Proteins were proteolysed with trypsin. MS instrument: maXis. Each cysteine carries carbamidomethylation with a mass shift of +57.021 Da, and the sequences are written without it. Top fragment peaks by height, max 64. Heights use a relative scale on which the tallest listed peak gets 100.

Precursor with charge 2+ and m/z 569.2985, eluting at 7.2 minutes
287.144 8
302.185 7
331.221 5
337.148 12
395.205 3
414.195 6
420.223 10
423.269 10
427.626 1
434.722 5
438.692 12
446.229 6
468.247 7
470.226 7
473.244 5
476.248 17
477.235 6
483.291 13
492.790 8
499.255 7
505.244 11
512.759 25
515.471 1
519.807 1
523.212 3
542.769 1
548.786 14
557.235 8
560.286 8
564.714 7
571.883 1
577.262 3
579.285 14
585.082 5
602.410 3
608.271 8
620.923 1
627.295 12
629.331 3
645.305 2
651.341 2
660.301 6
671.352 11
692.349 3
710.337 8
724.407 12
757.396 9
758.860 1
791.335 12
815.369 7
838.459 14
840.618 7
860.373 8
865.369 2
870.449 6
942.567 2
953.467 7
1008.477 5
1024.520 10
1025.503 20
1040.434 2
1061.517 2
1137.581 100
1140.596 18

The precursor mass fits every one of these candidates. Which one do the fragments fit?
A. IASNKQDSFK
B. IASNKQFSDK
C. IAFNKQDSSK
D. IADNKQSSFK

Answer: D (IADNKQSSFK). Matched b and y ions: 5 for A, 4 for B, 5 for C and 8 for D.

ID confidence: confident
Fragment ions:
b4	414.195
y4	468.247
y8(2+)	477.235
y9(2+)	512.759
precursor-H2O(2+)	560.286
y5-NH3	579.285
y6	724.407
b7	757.396
y8	953.467
y9	1024.520